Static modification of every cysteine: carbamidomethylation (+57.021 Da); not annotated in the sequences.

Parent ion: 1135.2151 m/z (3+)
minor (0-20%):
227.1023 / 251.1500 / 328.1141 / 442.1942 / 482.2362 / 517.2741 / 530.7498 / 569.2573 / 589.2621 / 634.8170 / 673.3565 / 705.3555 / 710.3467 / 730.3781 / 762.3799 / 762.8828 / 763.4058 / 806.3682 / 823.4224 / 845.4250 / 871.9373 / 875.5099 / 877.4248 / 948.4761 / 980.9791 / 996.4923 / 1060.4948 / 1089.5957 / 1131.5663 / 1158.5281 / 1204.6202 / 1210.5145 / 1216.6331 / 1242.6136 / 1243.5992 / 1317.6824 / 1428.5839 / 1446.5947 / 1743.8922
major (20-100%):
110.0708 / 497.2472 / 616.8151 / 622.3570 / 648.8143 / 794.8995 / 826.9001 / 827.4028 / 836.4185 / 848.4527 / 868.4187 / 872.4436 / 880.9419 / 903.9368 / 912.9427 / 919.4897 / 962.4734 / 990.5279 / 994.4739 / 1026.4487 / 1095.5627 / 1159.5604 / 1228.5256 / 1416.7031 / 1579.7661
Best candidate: RQPDM[Oxidation]VM[Oxidation]VAVHLNETAYPDDVAAPESQFIK (almost certain)
Elemental formula: C148H231N39O49S2; Error: +0.3 ppm; Intensity explained: 61%; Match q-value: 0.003; Observed mass: 3402.623 Da
Ions assigned:
110.0708: imm. H
227.1023: int PE
251.1500: int HL
328.1141: int PDD
442.1942: int PESQ
497.2472: b4+
530.7498: b9++
569.2573: int PDDVAA
589.2621: int PESQF
622.3570: y5+
648.8143: b11++
705.3555: b12++
762.3799: b13++
762.8828: b13++ iso1
826.9001: b14++
827.4028: b14++ iso1
848.4527: y7+
868.4187: b15-H2O++
877.4248: b15++
903.9368: b16-H2O++
912.9427: b16++
919.4897: y8+
990.5279: y9+
994.4739: b17++
996.4923: b9-CH4SO+
1060.4948: b9+
1089.5957: y10+
1095.5627: b10-CH4SO+
1131.5663: a10+
1159.5604: b10+
1204.6202: y11+
1416.7031: y13+
1579.7661: y14+

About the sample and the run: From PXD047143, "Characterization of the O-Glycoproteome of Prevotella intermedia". The specimen is from Prevotella intermedia ATCC 25611 = DSM 20706. Conditions of this sample: strain: ATCC 25611. Proteins were subjected to digestion with trypsin. Which instrument? Orbitrap Fusion Lumos.